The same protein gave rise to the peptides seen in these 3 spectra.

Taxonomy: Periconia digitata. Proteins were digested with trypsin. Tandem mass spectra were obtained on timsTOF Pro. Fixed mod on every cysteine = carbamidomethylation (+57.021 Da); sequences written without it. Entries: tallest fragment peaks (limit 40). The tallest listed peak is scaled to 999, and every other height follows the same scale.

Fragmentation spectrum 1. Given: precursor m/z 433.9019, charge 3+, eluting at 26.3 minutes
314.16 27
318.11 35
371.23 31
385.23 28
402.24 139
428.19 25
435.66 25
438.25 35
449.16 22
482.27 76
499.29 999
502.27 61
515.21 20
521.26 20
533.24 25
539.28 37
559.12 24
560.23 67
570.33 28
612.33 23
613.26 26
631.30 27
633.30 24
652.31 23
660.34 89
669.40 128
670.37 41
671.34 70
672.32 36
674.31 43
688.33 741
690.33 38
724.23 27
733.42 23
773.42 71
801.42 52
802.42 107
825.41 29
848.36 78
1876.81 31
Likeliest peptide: KLEMEGLPNLR (high)
Identified fragments: [(318.11, "MEG internal"), (371.23, "b3"), (402.24, "y3"), (482.27, "y4-NH3"), (499.29, "y4"), (502.27, "b4"), (631.30, "b5"), (669.40, "y6"), (688.33, "b6")]

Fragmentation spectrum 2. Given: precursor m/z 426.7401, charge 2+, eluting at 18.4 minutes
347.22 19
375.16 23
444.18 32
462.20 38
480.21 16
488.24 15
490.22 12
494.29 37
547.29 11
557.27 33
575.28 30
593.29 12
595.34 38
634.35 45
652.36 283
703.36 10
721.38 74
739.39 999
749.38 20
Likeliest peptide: ISGTFSIK (high)
Identified fragments: [(347.22, "y3"), (488.24, "b5-H2O"), (494.29, "y4"), (575.28, "b6-H2O"), (593.29, "b6"), (595.34, "y5"), (634.35, "y6-H2O"), (652.36, "y6"), (721.38, "y7-H2O"), (739.39, "y7")]

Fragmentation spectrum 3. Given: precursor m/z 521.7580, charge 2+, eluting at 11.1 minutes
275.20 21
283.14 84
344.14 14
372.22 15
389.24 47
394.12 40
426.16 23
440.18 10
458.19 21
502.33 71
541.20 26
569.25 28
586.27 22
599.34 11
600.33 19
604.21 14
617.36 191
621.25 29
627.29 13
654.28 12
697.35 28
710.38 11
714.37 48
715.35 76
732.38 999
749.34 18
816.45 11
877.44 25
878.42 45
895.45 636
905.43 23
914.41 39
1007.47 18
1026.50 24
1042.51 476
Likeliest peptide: FYDDLNKK (high)
Identified fragments: [(275.20, "y2"), (283.14, "a2"), (344.14, "DDL internal"), (372.22, "y3-NH3"), (389.24, "y3"), (394.12, "YDD internal"), (426.16, "b3"), (458.19, "DDLN internal"), (502.33, "y4"), (541.20, "b4"), (599.34, "y5-H2O"), (600.33, "y5-NH3"), (617.36, "y5"), (654.28, "b5"), (714.37, "y6-H2O"), (715.35, "y6-NH3"), (732.38, "y6"), (877.44, "y7-H2O"), (878.42, "b7-H2O"), (895.45, "y7"), (1042.51, "prec")]

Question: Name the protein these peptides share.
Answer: Uncharacterized protein (PDIGIT_LOCUS11428, A0A9W4XRT3).

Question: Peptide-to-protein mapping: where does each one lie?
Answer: ISGTFSIK (89-96), KLEMEGLPNLR (114-124), FYDDLNKK (328-335).

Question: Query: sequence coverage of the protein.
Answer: covered=27; length=394 residues; coverage=7%